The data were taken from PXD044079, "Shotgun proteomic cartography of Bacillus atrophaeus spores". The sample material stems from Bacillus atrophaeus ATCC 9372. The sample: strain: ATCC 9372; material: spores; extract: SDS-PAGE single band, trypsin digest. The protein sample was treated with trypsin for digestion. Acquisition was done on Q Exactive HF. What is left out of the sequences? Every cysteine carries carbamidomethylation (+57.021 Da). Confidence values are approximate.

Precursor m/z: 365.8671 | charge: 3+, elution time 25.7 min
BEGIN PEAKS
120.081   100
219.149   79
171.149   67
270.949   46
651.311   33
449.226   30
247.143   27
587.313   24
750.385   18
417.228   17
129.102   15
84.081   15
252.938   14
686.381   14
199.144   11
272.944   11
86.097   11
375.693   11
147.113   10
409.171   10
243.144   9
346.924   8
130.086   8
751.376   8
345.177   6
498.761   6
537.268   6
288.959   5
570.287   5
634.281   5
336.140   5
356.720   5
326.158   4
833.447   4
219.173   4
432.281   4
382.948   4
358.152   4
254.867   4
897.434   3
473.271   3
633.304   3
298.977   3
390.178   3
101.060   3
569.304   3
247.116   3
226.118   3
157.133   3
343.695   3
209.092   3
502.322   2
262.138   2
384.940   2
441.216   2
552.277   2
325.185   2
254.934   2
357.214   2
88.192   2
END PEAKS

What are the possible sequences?
VVFVNKM[+15.9949]DK (secure, 99%)

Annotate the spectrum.
84.08: imm. K-NH3 | 120.08: imm. F | 129.10: y1-H2O | 130.09: y1-NH3 | 147.11: y1 | 171.15: a2 | 199.14: b2 | 219.15: int. VF-CO | 243.14: int. NK | 247.14: int. VF | 262.14: y2 | 326.16: y5²⁺ | 343.70: y6-CH4SO²⁺ | 345.18: y3-CH4SO | 375.69: y6²⁺ | 390.18: int. NKM[+15.9949] | 409.17: y3 | 417.23: y7-CH4SO²⁺ | 449.23: y7²⁺ | 473.27: y4-CH4SO | 498.76: y8²⁺ | 537.27: y4 | 587.31: y5-CH4SO | 633.30: y5-H2O | 634.28: y5-NH3 | 651.31: y5 | 686.38: y6-CH4SO | 750.39: y6 | 833.45: y7-CH4SO

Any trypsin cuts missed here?
1; cleavage was missed after K6.